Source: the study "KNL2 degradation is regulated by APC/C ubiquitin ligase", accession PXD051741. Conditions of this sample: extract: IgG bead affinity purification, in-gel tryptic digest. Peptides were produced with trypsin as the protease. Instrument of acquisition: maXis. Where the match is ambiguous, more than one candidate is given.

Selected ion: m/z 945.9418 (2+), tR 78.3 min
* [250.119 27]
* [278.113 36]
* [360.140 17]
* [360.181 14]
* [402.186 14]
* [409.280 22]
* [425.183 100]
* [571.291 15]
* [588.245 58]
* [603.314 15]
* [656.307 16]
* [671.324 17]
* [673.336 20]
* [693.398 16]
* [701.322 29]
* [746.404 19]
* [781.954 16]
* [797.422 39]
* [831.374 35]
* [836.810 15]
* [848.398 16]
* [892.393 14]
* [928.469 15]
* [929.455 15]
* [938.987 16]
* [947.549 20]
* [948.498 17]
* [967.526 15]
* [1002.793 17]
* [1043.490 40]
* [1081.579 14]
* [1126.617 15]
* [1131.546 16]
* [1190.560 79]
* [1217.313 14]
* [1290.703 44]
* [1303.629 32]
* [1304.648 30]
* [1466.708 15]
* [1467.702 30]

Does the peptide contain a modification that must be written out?
No modification to report.

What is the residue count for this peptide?
15 amino acid residues.

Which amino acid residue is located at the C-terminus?
K, lysine.

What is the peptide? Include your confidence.
#1 NYFYLFDMPSFFTAK (0.99)

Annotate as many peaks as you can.
425.183 b3, 1190.560 y10, 588.245 b4, 1043.490 y9, 797.422 y7, 278.113 b2, 831.374 b6-NH3, 1303.629 y11, 701.322 b5, 250.119 a2, 673.336 a5, 848.398 b6, 928.469 y8, 571.291 int(FYLF), 1466.708 y12

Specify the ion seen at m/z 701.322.
m/z 701.322 is b5: the first 5 residues (NYFYL), charge 1+.

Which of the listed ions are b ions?
b2, b3, b4, b5 and b6.

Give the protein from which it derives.
Pre-mRNA-processing-splicing factor 8A (PRP8A, Q9SSD2), residues 276 to 290; it is shared, with other genes numbering 7.